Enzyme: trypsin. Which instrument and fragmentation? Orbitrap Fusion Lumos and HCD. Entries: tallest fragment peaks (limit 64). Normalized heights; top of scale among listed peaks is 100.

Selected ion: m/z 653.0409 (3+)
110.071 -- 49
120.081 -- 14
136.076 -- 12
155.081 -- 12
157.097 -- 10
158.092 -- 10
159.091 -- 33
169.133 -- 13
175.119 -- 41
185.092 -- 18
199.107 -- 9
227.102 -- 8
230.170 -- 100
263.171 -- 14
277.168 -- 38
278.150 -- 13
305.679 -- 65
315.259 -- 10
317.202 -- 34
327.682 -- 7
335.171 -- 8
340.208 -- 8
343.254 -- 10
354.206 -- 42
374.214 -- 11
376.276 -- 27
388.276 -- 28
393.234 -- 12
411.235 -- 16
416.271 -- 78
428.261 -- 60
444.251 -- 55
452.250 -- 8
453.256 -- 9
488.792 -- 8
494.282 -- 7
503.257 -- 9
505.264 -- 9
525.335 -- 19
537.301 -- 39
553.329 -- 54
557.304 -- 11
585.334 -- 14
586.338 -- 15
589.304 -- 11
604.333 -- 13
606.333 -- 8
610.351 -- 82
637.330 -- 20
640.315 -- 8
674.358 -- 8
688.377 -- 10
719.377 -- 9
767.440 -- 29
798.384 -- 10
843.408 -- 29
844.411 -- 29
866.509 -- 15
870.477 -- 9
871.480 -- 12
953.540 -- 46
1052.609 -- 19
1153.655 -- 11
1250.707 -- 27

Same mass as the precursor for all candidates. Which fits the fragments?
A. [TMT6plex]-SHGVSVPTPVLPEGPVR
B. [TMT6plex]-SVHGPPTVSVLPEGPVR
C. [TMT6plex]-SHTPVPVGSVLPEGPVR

Option B. Matched b and y ion counts: 9 for A, 18 for B and 8 for C.

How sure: almost certain
Annotated peaks: {"imm H": 110.071, "GP internal": 155.081, "y1-17": 158.092, "y1": 175.119, "PT internal": 199.107, "PE internal": 227.102, "tag ion": 230.170, "b3^2+": 277.168, "b4^2+": 305.679, "b1": 317.202, "y6^2+": 327.682, "b5^2+": 354.206, "a2": 388.276, "y4-17": 411.235, "b2": 416.271, "y4": 428.261, "b7-18^2+": 444.251, "b7^2+": 453.256, "a3": 525.335, "b9-18^2+": 537.301, "b3": 553.329, "y5": 557.304, "b4": 610.351, "y6-17": 637.330, "y7": 767.440, "y8": 866.509, "y9": 953.540, "y10": 1052.609, "y11": 1153.655, "y12": 1250.707}